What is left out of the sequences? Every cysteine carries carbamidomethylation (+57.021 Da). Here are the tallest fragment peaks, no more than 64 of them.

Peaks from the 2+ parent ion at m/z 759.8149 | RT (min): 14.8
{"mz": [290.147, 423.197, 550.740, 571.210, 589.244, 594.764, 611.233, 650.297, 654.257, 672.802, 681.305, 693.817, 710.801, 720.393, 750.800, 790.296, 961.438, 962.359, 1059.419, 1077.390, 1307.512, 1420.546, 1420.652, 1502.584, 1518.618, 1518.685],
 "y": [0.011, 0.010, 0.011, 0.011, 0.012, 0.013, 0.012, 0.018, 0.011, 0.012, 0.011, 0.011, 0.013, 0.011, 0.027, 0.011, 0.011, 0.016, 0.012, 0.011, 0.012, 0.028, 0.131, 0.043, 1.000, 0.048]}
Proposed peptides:
- SEDKES[+79.9663]LTEDASK [probable]
Modified residues: phosphorylation on S6 | Molecular formula: C57H96N15O31P | Mass error: +1.2 ppm | Explained intensity: 71% | Cleavages seen: 3 of 12 | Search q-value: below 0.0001 | Protein match: Fanconi anemia group D2 protein (FANCD2, Q9BXW9) | Organism: Homo sapiens | Stretches of unproven order: S1-K4, S6-L7, T8-K13
Interpreted peaks:
ion	m/z
b5	589.244
y6	650.297
parent-H2O 2+	750.800
y9-H3PO4	961.438
y9	1059.419
parent	1518.618

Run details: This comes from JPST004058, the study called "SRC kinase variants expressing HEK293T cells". The sample was obtained from Homo sapiens. Conditions of this sample: strain: HEK293T; material: cell lysate; extract: TiO2 phosphopeptide enrichment. Digestion: trypsin.